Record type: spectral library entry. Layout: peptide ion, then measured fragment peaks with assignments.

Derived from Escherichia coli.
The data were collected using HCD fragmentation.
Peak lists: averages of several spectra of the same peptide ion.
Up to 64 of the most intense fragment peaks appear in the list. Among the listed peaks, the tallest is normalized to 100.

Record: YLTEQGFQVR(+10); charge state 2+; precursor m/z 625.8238
{90.095, 10%}, {91.054, 10%}
{101.071, 14%} [Q immonium], {102.055, 7%} [E immonium]
{110.071, 19%}, {112.087, 3%}
{115.087, 3%}, {119.049, 6%}
{120.081, 32%} [F immonium], {120.094, 3%}
{122.084, 3%}, {127.086, 3%}
{129.066, 5%}, {129.102, 16%}
{130.086, 5%}, {136.075, 100%} [Y immonium]
{137.116, 12%}, {140.070, 3%}
{141.102, 4%}, {143.118, 4%}
{147.112, 5%}, {155.081, 4%}
{157.133, 3%}, {167.092, 6%}
{167.103, 7%}, {169.097, 4%}
{173.128, 4%}, {175.118, 10%}
{177.102, 7%} [internal GF-CO], {183.112, 4%}
{185.092, 4%}, {185.127, 24%} [y1]
{185.164, 9%}, {186.087, 4%} [internal QG]
{186.123, 3%}, {187.144, 5%} [internal LT-CO]
{197.128, 5%} [internal LT-H2O], {201.123, 5%}
{203.102, 8%} [internal TE-CO], {205.097, 4%} [internal GF]
{215.139, 4%} [internal LT], {221.128, 4%}
{226.118, 6%}, {231.097, 5%} [internal TE]
{231.112, 4%}, {242.113, 3%}
{249.123, 3%}, {249.159, 35%} [a2]
{266.171, 3%}, {272.171, 7%}
{276.133, 4%} [internal FQ], {277.154, 8%} [b2]
{284.195, 4%} [y2], {297.118, 3%}
{412.253, 4%} [y3], {444.187, 3%}
{559.321, 4%} [y4], {616.343, 20%} [y5]
{727.375, 6%} [y6-NH3], {733.396, 6%}
{744.401, 17%} [y6], {873.443, 10%} [y7]
{930.462, 3%}, {974.490, 22%} [y8]
Match probability: 0.99

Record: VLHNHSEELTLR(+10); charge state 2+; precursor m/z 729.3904
{90.095, 20%}, {92.565, 5%}
{93.045, 3%}, {110.072, 100%} [H immonium]
{129.102, 13%}, {130.086, 3%}
{136.076, 3%}, {137.104, 4%}
{137.117, 25%}, {143.118, 4%}
{155.093, 4%}, {155.127, 5%}
{166.061, 4%}, {167.104, 3%}
{175.119, 3%}, {185.127, 24%} [y1]
{185.165, 5%} [a2], {187.144, 3%}
{207.088, 8%} [internal HS-H2O], {224.114, 5%}
{225.098, 3%} [internal HS], {235.083, 12%}
{251.150, 9%} [internal LH], {298.211, 3%} [y2]
{332.208, 6%} [b3-H2O], {350.219, 19%} [b3]
{371.157, 5%}, {512.343, 9%} [y4]
{605.795, 6%}, {614.802, 5%} [y10-NH3^2]
{623.314, 6%} [y10^2], {641.385, 8%} [y5]
{770.427, 9%} [y6], {857.460, 30%} [y7]
{976.501, 5%} [y8-H2O], {994.520, 31%} [y8]
{1091.536, 7%} [y9-NH3], {1108.562, 24%} [y9]
{1245.616, 4%} [y10]
Match probability: 0.99

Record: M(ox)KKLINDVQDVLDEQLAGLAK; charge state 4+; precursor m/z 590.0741
{129.102, 7%} [y1-H2O], {136.076, 5%}
{147.113, 4%} [y1], {199.180, 15%}
{218.150, 13%} [y2], {227.176, 15%}
{230.078, 7%}, {329.146, 17%} [internal NDV]
{341.221, 7%} [internal LIN], {388.255, 18%} [y4]
{459.292, 10%} [y5], {527.323, 9%}
{612.276, 5%}, {700.440, 5%} [y7]
{829.477, 9%} [y8], {880.456, 6%}
{944.505, 26%} [y9], {960.497, 5%}
{969.002, 11%}, {969.491, 15%}
{978.016, 26%}, {978.514, 100%}
{978.997, 12%}, {1057.588, 37%} [y10]
{1156.658, 10%} [y11], {1271.680, 26%} [y12]
{1383.714, 10%}, {1399.737, 22%} [y13]
{1400.742, 32%} [y13 iso1], {1499.832, 6%}
Match probability: 0.99

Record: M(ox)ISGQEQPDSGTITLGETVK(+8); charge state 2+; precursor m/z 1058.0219
{90.095, 54%}, {101.071, 54%} [Q immonium]
{110.071, 47%}, {120.080, 46%}
{129.065, 19%}, {129.102, 41%}
{136.075, 39%}, {137.103, 23%}
{137.116, 56%} [y1-H2O], {141.102, 19%}
{145.060, 21%}, {147.112, 16%}
{155.081, 18%}, {155.126, 36%} [y1]
{159.076, 14%}, {159.091, 14%}
{169.133, 61%}, {171.112, 21%}
{173.128, 15%}, {175.118, 27%}
{185.127, 36%}, {186.086, 23%}
{187.070, 16%}, {195.076, 20%}
{197.128, 36%} [b2-CH4SO], {200.139, 21%}
{212.102, 18%}, {213.086, 21%}
{226.118, 21%}, {229.117, 25%}
{233.131, 100%} [a2], {240.097, 23%}
{241.081, 24%}, {254.194, 15%} [y2]
{256.092, 22%}, {258.144, 19%} [internal ISG]
{261.125, 67%} [b2], {270.107, 17%}
{273.118, 36%} [internal SGQ], {274.103, 22%}
{284.159, 27%} [b3-CH4SO], {298.139, 25%}
{313.185, 30%}, {316.149, 22%}
{341.180, 20%} [b4-CH4SO], {348.157, 35%} [b3]
{355.240, 18%} [y3], {369.175, 34%}
{373.170, 29%}, {387.186, 14%} [internal GETV]
{402.160, 31%} [internal SGQE], {422.205, 15%}
{440.176, 32%}, {541.305, 57%} [y5]
{553.259, 16%}, {654.306, 19%}
{654.390, 33%} [y6], {689.885, 18%}
{755.437, 48%} [y7], {983.501, 19%}
{1026.590, 17%} [y10], {1113.626, 19%} [y11]
{1325.700, 52%} [y13], {1378.766, 40%}
Match probability: 0.99